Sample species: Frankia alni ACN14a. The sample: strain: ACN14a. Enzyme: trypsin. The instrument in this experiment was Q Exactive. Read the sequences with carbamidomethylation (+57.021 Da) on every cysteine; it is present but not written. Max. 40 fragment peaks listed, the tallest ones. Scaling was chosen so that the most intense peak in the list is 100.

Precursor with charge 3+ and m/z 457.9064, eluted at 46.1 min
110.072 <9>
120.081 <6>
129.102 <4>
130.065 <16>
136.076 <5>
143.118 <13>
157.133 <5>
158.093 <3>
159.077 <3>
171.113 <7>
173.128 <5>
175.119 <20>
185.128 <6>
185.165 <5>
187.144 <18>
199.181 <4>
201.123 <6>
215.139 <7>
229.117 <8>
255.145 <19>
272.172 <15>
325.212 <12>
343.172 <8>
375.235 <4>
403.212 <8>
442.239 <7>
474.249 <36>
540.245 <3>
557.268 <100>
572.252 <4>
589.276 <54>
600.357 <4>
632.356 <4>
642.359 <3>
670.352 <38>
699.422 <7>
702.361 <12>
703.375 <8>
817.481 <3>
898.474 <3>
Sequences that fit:
- RADVDILDAMPR [99%]
Modified residues: none
Monoisotopic mass: 1370.6976 Da
Intensity explained: 67%
Cleavages seen: 9 of 11
Protein: Methyltransferase (Methylase) putative signal peptide (FRAAL5975, Q0RD73)
Observed mass: 1370.697 Da
Peak assignments: 175.119 = y1+, 272.172 = y2+, 403.212 = y3+, 474.249 = y4+, 589.276 = y5+, 702.361 = y6+, 343.172 = b3+, 442.239 = b4+, 557.268 = b5+, 670.352 = b6+, 158.093 = y1-NH3+, 255.145 = y2-NH3+, 229.117 = y4-NH3++, 572.252 = y5-NH3+, 540.245 = b5-NH3+, 642.359 = a6+